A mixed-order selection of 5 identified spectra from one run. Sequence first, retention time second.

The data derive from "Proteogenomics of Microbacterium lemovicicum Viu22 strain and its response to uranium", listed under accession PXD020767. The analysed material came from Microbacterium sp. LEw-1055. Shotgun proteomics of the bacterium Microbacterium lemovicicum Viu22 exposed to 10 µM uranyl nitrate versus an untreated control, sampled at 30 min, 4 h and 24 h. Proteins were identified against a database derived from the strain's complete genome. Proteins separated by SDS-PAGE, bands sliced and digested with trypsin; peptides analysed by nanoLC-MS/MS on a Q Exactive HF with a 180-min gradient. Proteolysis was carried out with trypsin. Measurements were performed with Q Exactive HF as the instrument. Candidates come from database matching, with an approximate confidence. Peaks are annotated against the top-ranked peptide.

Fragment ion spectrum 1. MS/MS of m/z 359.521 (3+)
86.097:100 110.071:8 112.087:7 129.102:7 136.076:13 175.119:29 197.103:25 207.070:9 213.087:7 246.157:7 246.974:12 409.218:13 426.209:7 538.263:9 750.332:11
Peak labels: y(1)+ +R (175.119); y(2)+ +A (246.157); y(3)+ +Y (409.218); y(4)+ +E (538.263); y(6)+ +PD (750.332); internal-PD (213.087); internal-GRPD (426.209); immonium L/I (86.097); immonium R-NH3 (112.087); immonium Y (136.076)
Candidates, best first: {"LGRPDEYAR": "99%"}
tR = 19.9 min

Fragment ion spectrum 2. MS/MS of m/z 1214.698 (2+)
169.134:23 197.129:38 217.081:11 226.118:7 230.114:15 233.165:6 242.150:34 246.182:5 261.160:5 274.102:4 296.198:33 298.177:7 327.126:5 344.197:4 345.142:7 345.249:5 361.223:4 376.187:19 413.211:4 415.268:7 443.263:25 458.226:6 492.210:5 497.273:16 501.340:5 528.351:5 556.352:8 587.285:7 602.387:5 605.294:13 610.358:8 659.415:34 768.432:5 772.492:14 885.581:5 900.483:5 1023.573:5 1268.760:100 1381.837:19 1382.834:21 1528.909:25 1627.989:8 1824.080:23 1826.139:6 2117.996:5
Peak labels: y(2)+ +VK (246.182); y(3)+ +V (345.249); y(5)+ +GV (501.340); y(6)+ +T (602.387); y(7)+ +G (659.415); y(8)+ +L (772.492); y(9)+ +I (885.581); y(13)+ (1268.760); y(14)+ +L (1381.837); y(15)+ +F (1528.909); y(16)+ +V (1627.989); y(18)+ +PV (1824.080); b(3)+ +GAL (242.150); b(6)+ +FDT (605.294); b(9)+ +PVV (900.483); b(6)-H2O+ (587.285); internal-PV-CO (169.134); internal-PV (197.129); internal-DT (217.081); internal-PQ (226.118); internal-LF-CO (233.165); internal-LF (261.160); internal-PVV (296.198); internal-TPV (298.177); internal-LFD (376.187); internal-PVVF (443.263); internal-PQSAI (497.273); internal-PVVFL (556.352); internal-PQSAIL (610.358); y(14)+ M+1 (1382.834)
Candidates, best first: {"GALFDTPVVFLPQSAILGTGVVVK": "99%"}
tR = 129.8 min

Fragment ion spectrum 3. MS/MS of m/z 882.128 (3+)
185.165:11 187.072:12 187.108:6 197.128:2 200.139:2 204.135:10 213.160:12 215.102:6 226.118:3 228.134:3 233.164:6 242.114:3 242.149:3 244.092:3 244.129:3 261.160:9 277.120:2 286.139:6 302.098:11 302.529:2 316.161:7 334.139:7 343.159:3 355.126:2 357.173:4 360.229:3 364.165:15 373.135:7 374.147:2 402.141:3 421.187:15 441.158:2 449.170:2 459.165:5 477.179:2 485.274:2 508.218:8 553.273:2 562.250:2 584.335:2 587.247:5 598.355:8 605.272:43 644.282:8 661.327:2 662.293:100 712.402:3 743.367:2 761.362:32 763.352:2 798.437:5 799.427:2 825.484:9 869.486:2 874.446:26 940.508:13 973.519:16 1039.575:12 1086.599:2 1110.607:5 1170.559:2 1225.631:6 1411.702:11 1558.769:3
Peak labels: y(2)+ +GK (204.135); y(3)+ +C[+57.0215] (364.165); y(4)+ +G (421.187); y(5)+ +S (508.218); y(6)+ +P (605.272); y(7)+ +G (662.293); y(8)+ +V (761.362); y(9)+ +L (874.446); y(10)+ +V (973.519); y(11)+ +L (1086.599); b(3)+ +AAV (242.149); b(4)+ +D (357.173); b(5)+ +K (485.274); b(6)+ +L (598.355); b(7)+ +N (712.402); b(8)+ +L (825.484); b(9)+ +D (940.508); b(10)+ +V (1039.575); b(11)+ +A (1110.607); b(12)+ +D (1225.631); b(14)+ +GE (1411.702); b(15)+ +F (1558.769); y(2)-NH3+ (187.108); y(7)-H2O+ (644.282); internal-LV-CO (185.165); internal-AD (187.072); internal-LN-CO (200.139); internal-LV (213.160); internal-VD (215.102); internal-LN (228.134); internal-FL-CO (233.164); internal-GPS (242.114); internal-ADG (244.092); internal-DK (244.129); internal-FL (261.160); internal-EF (277.120); internal-AVD (286.139); internal-DGE (302.098); internal-GEF (334.139); internal-NLD (343.159); internal-FLV (360.229); internal-ADGE (373.135); internal-PSGC[+57.0215] (402.141); internal-DGEF (449.170); internal-PSGC[+57.0215]G (459.165)
Candidates, best first: {"AAVDKLNLDVADGEFLVLVGPSGC[+57.0215]GK": "99%"}
tR = 105.5 min

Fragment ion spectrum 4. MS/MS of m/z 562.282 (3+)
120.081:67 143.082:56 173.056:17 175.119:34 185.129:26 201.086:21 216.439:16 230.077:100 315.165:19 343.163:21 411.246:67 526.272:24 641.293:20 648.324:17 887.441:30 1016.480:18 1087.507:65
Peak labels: y(1)+ +R (175.119); y(3)+ +HV (411.246); y(4)+ +D (526.272); y(5)+ +D (641.293); y(7)+ +FV (887.441); y(8)+ +E (1016.480); y(9)+ +A (1087.507); b(2)+ +AA (143.082); internal-DG (173.056); internal-IA (185.129); internal-AE (201.086); internal-DGG (230.077); internal-DGGL (343.163); immonium F (120.081)
Candidates, best first: {"AADGGLIAEFVDDHVR": "99%"}
tR = 90.6 min

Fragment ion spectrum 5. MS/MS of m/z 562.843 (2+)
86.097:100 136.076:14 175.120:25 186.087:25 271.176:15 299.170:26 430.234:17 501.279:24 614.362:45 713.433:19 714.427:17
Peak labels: y(1)+ +R (175.120); y(4)+ +PTG (430.234); y(5)+ +A (501.279); y(6)+ +I (614.362); y(7)+ +V (713.433); b(3)+ +GGA (186.087); b(4)+ +L (299.170); a(4)+ (271.176); immonium L/I (86.097)
Candidates, best first: {"GGALLVIAPTGR": "99%"}
tR = 65.0 min